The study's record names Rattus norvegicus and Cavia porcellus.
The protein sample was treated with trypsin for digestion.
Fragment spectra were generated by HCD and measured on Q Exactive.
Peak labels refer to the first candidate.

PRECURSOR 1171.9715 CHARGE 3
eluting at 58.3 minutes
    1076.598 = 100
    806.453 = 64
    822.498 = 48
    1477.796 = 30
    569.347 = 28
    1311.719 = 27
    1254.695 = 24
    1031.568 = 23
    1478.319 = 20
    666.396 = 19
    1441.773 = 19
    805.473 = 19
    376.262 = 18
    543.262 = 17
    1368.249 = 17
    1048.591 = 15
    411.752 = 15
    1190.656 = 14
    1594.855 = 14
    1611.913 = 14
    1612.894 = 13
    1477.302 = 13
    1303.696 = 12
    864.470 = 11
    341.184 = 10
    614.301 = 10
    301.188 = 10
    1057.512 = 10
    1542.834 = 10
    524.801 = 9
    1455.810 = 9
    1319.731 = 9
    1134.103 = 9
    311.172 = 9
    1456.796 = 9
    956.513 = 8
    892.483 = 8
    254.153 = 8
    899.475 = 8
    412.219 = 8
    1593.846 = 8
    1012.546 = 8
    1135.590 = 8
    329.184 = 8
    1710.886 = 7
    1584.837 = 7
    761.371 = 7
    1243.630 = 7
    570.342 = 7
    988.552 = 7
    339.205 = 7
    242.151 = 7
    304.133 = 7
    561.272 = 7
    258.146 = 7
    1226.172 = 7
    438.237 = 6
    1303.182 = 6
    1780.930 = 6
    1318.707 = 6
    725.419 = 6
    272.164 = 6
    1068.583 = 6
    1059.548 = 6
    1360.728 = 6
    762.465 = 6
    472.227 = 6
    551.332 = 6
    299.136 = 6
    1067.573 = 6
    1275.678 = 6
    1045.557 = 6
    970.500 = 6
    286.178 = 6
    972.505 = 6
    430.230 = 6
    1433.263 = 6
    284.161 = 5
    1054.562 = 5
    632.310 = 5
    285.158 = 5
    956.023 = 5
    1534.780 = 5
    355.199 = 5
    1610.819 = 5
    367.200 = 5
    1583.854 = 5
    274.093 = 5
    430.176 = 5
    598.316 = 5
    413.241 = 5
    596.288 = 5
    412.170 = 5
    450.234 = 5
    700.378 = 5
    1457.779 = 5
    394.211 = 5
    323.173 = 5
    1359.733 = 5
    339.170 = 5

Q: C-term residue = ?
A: R (arginine).

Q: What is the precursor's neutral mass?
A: 3512.893 Da, calculated as (m/z − 1.00728) × 3.

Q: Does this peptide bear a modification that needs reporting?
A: No.

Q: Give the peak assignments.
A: 569.35 y5, 822.50 y7, 411.75 y7(2+), 1048.59 y9, 524.80 y9(2+), 1611.91 y14, 806.45 y14(2+), 899.48 y16(2+), 956.02 y17(2+), 1076.60 y20(2+), 1134.10 y21(2+), 1190.66 y22(2+), 1226.17 y23(2+), 1254.70 y24(2+), 1311.72 y25(2+), 1368.25 y26(2+), 1441.77 y27(2+), 1477.30 y28(2+), 1542.83 y29(2+), 329.18 b4, 430.23 b5, 561.27 b6, 632.31 b7, 551.33 y5-H2O, 805.47 y7-NH3, 1031.57 y9-NH3, 1318.71 y12-NH3, 1594.86 y14-NH3, 1780.93 y16-NH3, 1067.57 y20-H2O(2+), 1303.18 y25-NH3(2+), 1359.73 y26-NH3(2+), 1433.26 y27-NH3(2+), 1584.84 y30-NH3(2+), 311.17 b4-H2O, 412.22 b5-H2O, 543.26 b6-H2O, 614.30 b7-H2O, 761.37 b8-H2O, 301.19 a4, 242.15 int GAL, 254.15 int GLT-H2O, 258.15 int SGL, 272.16 int GLT, 285.16 int LNG, 304.13 int TMA, 413.24 int LLAD, 1477.80 y28(2+)+i

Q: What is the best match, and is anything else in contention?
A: ASGLTMAFLNGALDGALLADYLSTVPEPRPPLSR 90%

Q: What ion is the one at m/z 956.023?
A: The peak at m/z 956.023 comes from y17(2+), that is, the last 17 residues (LADYLSTVPEPRPPLSR), charge 2+.

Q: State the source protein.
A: Peptidoglycan recognition protein 2 (PGLYRP2, H0W5Q4, Cavia porcellus), residues 226 to 259.